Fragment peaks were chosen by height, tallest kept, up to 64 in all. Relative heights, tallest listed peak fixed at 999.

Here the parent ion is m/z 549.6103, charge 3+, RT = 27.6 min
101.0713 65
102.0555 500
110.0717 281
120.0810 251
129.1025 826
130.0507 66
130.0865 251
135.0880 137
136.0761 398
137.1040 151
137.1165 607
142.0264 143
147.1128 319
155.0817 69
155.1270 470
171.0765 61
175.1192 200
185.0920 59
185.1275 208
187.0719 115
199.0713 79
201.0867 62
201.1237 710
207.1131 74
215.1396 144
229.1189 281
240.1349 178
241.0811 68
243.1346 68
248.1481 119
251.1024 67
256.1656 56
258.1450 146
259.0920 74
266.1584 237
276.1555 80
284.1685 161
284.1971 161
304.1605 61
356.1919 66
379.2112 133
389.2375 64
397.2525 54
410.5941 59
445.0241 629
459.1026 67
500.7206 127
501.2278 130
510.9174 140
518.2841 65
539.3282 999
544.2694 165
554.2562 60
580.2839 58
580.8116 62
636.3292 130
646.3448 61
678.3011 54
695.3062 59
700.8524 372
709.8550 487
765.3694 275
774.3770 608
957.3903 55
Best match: VEEQ[+0.9840]KEEQKELEK
ID confidence: 0.90
Not ruled out: VEEQKEEQ[+0.9840]KELEK 0.10
Modifications: deamidation on Q4; Backbone bonds with an ion: 8 of 12; Protein match: Cell division cycle and apoptosis regulator protein 1 (CCAR1, Q8IX12); Protein positions: 672-684; Order not fixed by the main ion series: E3-Q4, K5-Q8
Explained peaks, taking the likeliest candidate: 147.1128 (y1); 276.1555 (y2); 389.2375 (y3); 518.2841 (y4); 580.8116 (y9^2); 709.8550 (y11^2); 774.3770 (y12^2); 229.1189 (b2); 501.2278 (b8^2); 129.1025 (y1-H2O); 130.0865 (y1-NH3); 258.1450 (y2-H2O); 379.2112 (y6-NH3^2); 636.3292 (y10-H2O^2); 700.8524 (y11-H2O^2); 765.3694 (y12-H2O^2); 201.1237 (a2); 101.0713 (immonium Q); 102.0555 (immonium E)

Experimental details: Organism of origin: Homo sapiens. The sample: material: formalin-fixed paraffin-embedded tumor tissue; clinical group: diffuse large B-cell lymphoma; mixed: patient tumor and super-SILAC cell line standard; extract: tryptic peptides, strong anion exchange fractionation. Digestion was done with trypsin. The spectra were recorded with HCD fragmentation.